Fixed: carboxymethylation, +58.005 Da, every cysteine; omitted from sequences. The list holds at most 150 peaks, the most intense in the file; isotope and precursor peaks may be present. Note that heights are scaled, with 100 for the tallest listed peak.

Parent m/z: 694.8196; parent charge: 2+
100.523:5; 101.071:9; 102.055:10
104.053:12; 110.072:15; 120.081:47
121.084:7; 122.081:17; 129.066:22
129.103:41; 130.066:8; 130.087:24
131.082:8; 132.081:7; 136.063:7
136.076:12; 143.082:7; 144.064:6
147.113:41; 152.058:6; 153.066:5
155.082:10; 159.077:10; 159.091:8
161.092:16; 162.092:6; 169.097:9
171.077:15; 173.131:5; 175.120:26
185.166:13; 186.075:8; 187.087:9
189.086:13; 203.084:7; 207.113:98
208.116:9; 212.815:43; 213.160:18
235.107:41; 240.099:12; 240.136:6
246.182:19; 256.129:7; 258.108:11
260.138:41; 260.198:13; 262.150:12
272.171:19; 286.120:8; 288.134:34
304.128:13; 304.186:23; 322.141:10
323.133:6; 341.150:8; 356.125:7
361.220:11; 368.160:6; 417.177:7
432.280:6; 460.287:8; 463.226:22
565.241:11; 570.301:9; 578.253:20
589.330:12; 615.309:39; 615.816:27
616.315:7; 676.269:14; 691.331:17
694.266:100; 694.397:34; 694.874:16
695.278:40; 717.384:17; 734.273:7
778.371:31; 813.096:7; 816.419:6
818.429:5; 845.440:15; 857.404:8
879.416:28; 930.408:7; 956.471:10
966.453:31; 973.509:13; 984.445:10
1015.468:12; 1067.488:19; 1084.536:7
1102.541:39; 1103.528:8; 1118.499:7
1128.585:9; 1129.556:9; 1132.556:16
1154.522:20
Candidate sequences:
1. SFSTSTSLDSSGGR | very high, 99%
Modifications: none
Molecular formula: C55H89N17O25
Theoretical neutral mass: 1387.6216 Da
Error: +2.2 ppm
Matched intensity: 26%
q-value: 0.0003
Protein: Bassoon presynaptic cytomatrix protein (BSN, F6T4B8)
Taxon: Callithrix jacchus
Measured neutral mass: 1387.625 Da
Explained peaks: 120.08 -> immonium F; 121.08 -> immonium F isotope; 175.12 -> y1; 207.11 -> a2; 208.12 -> a2 isotope; 235.11 -> b2; 304.13 -> b3-H2O; 322.14 -> b3; 463.23 -> y5; 578.25 -> y6; 691.33 -> y7; 778.37 -> y8; 879.42 -> y9; 966.45 -> y10; 1067.49 -> y11; 1154.52 -> y12

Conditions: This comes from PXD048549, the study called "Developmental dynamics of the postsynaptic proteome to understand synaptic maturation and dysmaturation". Species listed for the study: Callithrix jacchus and Mus musculus. Sample details: health: normal; time: adult; extract: postsynaptic density fraction. Enzymatic digestion was performed using trypsin. Which instrument and fragmentation? Q Exactive HF-X and HCD.